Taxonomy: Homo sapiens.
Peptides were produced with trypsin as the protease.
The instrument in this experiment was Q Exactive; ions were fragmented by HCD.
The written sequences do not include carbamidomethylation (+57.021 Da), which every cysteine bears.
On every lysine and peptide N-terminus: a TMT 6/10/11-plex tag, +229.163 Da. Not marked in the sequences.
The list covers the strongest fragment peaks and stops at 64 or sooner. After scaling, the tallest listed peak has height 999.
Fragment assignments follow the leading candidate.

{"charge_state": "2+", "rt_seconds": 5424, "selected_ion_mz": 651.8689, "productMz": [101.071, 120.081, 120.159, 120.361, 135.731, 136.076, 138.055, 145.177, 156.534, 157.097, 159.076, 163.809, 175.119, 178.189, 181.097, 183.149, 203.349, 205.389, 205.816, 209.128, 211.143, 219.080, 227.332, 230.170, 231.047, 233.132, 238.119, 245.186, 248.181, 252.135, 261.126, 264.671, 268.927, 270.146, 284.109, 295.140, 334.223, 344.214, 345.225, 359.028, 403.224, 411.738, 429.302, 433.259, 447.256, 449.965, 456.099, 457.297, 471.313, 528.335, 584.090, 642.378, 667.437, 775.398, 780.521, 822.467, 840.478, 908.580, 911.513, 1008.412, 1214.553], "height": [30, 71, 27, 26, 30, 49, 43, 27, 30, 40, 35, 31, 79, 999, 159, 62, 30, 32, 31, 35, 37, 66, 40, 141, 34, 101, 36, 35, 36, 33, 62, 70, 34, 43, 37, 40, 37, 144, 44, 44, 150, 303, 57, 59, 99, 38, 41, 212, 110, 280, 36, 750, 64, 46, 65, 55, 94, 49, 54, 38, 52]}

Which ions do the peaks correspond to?
| m/z | ion |
|---|---|
| 230.170 | whole tag |
| 245.186 | y2 |
| 252.135 | int(PTA-H2O) |
| 270.146 | int(PTA) |
| 344.214 | b1 |
| 429.302 | a2 |
| 457.297 | b2 |
| 528.335 | b3 |
| 642.378 | b4 |
| 775.398 | y7 |
| 822.467 | b6-H2O |
| 840.478 | b6 |
| 911.513 | b7 |

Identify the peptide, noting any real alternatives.
NIANPTAM[+15.9949]LL
Confidence in the match: high

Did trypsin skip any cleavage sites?
Missed sites: 0.